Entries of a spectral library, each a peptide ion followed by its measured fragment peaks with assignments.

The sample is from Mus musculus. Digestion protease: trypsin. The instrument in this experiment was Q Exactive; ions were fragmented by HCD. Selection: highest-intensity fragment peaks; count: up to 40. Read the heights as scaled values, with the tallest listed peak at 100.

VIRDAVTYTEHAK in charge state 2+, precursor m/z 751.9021
110.072 100 H immonium
129.102 37 y1-H2O
130.086 10 y1-NH3
136.076 14 Y immonium
147.113 22 y1
175.119 13
185.164 13 a2
209.104 11 int(HA)
218.149 24 y2
226.119 20
244.130 22
260.198 11
277.155 9
355.163 21
355.209 35 y3
373.171 32
373.213 8
565.290 15
621.331 15
621.824 8
629.333 22
643.332 70 b11(2+)
654.394 10 b6
678.848 37 b12(2+)
687.857 14
688.358 22
699.334 15
715.412 34
725.903 9
742.896 25 parent-H2O(2+)
743.389 32 parent-NH3(2+)
788.351 16
918.503 9 b8
1001.528 8
1019.555 19 b9
1120.600 12 a10
1129.566 48
1148.599 70 b10
1258.611 9
1286.636 9
Chance of being right: 0.99

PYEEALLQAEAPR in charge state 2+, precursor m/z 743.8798
120.081 31
128.012 22
129.102 58
130.086 28
133.043 32
136.076 51 Y immonium
142.425 23
143.117 45
147.113 60
169.098 49
197.128 25
203.104 25
204.133 29
207.112 57
233.129 65 a2
235.108 24
240.133 100
261.123 33 b2
311.206 43
339.202 74
343.207 35 y3
369.398 22
390.162 30 b3
400.707 24
482.380 23
532.256 28
543.288 33 y5
545.773 22
671.342 31 y6
697.627 40
697.877 67
784.429 53 y7
832.434 56
897.505 44 y8
914.477 29
968.528 32 y9
969.530 39 y9+i
979.544 85
1050.590 44
1226.616 50 y11
Chance of being right: 0.99